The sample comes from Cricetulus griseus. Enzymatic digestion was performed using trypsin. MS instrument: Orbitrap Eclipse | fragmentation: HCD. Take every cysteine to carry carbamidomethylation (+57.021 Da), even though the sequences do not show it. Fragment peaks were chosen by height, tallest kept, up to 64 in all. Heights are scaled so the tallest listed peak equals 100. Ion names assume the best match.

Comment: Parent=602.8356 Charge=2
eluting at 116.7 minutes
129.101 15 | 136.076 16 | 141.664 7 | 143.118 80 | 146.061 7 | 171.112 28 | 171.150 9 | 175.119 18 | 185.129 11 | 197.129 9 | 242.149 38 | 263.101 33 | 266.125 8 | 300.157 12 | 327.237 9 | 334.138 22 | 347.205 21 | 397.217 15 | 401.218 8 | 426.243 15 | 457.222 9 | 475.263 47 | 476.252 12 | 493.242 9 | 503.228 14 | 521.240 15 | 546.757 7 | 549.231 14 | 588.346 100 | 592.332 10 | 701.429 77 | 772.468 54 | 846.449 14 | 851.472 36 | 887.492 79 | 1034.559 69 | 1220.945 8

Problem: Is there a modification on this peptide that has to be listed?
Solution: No.

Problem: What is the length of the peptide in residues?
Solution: Length: 11 residues.

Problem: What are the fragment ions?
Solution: 175.119 [y1 +R], 347.205 [y3 +TA], 475.263 [y4 +Q], 588.346 [y5 +L], 701.429 [y6 +L], 772.468 [y7 +A], 887.492 [y8 +D], 1034.559 [y9 +F], 171.112 [b2 +GI], 143.118 [a2], 185.129 [int. AL], 242.149 [int. LQ], 263.101 [int. FD], 300.157 [int. DAL], 334.138 [int. FDA]

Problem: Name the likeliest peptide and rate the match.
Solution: GIFDALLQTAR - 99%

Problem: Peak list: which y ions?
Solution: y1, y3, y4, y5, y6, y7, y8 and y9.

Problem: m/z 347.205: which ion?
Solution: Peak m/z 347.205 -> y3: the last 3 residues (TAR), charge 1+.

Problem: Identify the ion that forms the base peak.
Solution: At m/z 588.346 the ion is y5, which denotes the last 5 residues (LQTAR), charge 1+.